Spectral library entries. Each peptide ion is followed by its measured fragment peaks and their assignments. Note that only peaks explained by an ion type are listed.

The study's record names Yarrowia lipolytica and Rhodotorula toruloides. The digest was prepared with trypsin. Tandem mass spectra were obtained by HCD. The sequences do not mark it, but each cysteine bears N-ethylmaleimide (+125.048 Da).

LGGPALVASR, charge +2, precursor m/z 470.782
127.087		90 (int. GP-CO)
141.102		49 (int. PA-CO)
143.118		65 (a2)
155.082		83 (int. GP)
158.092		24 (y1-NH3)
169.097		92 (int. PA)
171.113		175 (b2)
175.119		90 (y1)
212.104		43 (int. GGP)
226.119		151 (int. GPA)
228.135		100 (b3)
262.151		72 (y2)
282.183		48 (int. PAL)
283.141		99 (int. GGPA)
325.189		17 (b4)
333.190		367 (y3)
339.205		95 (int. GPAL)
357.221		659 (y7++)
368.231		109 (a5)
376.726		23 (y8-H2O++)
378.216		20 (b5-H2O)
385.732		180 (y8++)
396.226		140 (b5)
405.234		17 (y9-H2O++)
414.247		26 (y9++)
432.259		752 (y4)
461.781		30 (precursor-H2O++)
481.317		78 (a6)
509.312		73 (b6)
527.333		63 (y5-H2O)
545.344		590 (y5)
608.386		22 (b7)
616.382		386 (y6)
713.434		229 (y7)
770.457		350 (y8)
827.478		999 (y9)
Confidence in the match: 99%

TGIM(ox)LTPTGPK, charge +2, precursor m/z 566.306
129.101		104 (y1-H2O)
130.085		79 (y1-NH3)
147.111		155 (y1)
159.075		123 (b2)
244.165		98 (y2)
254.147		89 (b3-H2O)
261.125		95 (int. IM(ox))
272.159		309 (b3)
301.186		111 (y3)
398.728		129 (y8-CH4SO++)
419.195		277 (b4)
430.730		252 (y8++)
455.270		77 (y9-CH4SO++)
487.271		327 (y9++)
499.287		377 (y5)
532.277		96 (b5)
534.306		216 (precursor-CH4SO++)
557.301		225 (precursor-H2O++)
600.332		567 (y6)
695.402		68 (y7-H2O)
713.416		760 (y7)
796.454		234 (y8-CH4SO)
860.451		999 (y8)
Confidence in the match: 99%

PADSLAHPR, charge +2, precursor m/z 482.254
110.071		59 (immonium H)
141.101		420 (a2)
157.107		69 (y1-H2O)
169.096		325 (b2)
175.118		96 (y1)
235.117		25 (int. HP)
255.144		40 (y2-NH3)
272.171		343 (y2)
284.123		260 (b3)
340.693		53 (y6++)
353.145		61 (b4-H2O)
371.155		97 (b4)
398.207		75 (y7++)
409.230		213 (y3)
433.726		139 (y8++)
456.244		63 (a5)
466.227		33 (b5-H2O)
473.247		142 (precursor-H2O++)
473.736		41 (precursor-NH3++)
480.267		436 (y4)
484.240		53 (b5)
555.276		65 (b6)
593.349		182 (y5)
664.342		52 (a7)
680.382		486 (y6)
692.335		115 (b7)
777.398		43 (y7-H2O)
778.383		33 (y7-NH3)
795.409		999 (y7)
848.431		49 (y8-H2O)
866.445		784 (y8)
Confidence in the match: 99%

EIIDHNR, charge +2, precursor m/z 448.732
110.070		55 (immonium H)
112.086		19 (immonium R-NH3)
175.118		100 (y1)
215.138		897 (a2)
225.122		64 (b2-H2O)
229.117		37 (int. ID)
243.133		209 (b2)
253.093		37 (int. DH)
262.121		22 (y4-H2O++)
262.611		22 (y4-NH3++)
271.126		142 (y4++)
272.134		39 (y2-NH3)
289.161		172 (y2)
318.664		47 (y5-H2O++)
319.154		28 (y5-NH3++)
327.668		456 (y5++)
384.211		129 (y6++)
426.220		579 (y3)
439.727		999 (precursor-H2O++)
523.236		38 (y4-H2O)
524.223		60 (y4-NH3)
541.247		771 (y4)
590.289		27 (b5-H2O)
636.320		56 (y5-H2O)
637.300		34 (y5-NH3)
654.331		945 (y5)
767.412		35 (y6)
Confidence in the match: 99%

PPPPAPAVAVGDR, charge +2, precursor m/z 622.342
141.101		17 (int. PA-CO)
167.117		51 (a2)
169.097		38 (int. PA)
175.118		83 (y1)
195.111		110 (b2)
266.149		40 (int. PPA)
363.200		18 (int. PPPA)
392.717		63 (y8++)
476.763		67 (y10++)
525.289		999 (y11++)
573.815		577 (y12++)
784.429		153 (y8)
855.461		50 (y9)
952.518		258 (y10)
1049.570		466 (y11)
1146.626		40 (y12)
Confidence in the match: 99%